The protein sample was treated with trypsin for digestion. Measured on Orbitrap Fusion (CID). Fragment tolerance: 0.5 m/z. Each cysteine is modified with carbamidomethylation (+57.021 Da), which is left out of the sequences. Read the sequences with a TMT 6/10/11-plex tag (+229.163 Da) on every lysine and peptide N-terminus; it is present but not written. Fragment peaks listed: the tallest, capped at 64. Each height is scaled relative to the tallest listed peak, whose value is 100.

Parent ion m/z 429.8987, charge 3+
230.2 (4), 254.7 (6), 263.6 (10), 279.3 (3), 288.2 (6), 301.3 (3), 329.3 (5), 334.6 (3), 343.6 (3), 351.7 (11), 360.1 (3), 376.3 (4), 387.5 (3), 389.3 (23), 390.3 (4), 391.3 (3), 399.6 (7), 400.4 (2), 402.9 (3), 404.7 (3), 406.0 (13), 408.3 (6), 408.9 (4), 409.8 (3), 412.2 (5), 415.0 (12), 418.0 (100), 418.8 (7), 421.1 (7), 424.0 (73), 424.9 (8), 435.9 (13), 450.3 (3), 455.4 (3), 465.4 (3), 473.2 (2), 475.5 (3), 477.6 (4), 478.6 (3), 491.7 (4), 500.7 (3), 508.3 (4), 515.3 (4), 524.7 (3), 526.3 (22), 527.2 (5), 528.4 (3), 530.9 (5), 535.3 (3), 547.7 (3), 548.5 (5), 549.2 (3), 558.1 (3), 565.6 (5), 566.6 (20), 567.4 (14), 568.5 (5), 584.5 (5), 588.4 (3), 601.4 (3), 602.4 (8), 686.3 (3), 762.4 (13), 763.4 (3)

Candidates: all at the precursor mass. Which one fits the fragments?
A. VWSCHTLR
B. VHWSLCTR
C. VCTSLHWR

(A)
The b and y ions that match come to 13 for A, 3 for B and 2 for C.

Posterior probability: 0.99
Peaks accounted for:
288.2 → y2
389.3 → y3
526.3 → y4
263.6 → y4 2+
686.3 → y5
329.3 → b1
515.3 → b2
602.4 → b3
762.4 → b4
301.3 → a1
424.0 → parent-H2O 3+
390.3 → y3 iso1
527.2 → y4 iso1
763.4 → b4 iso1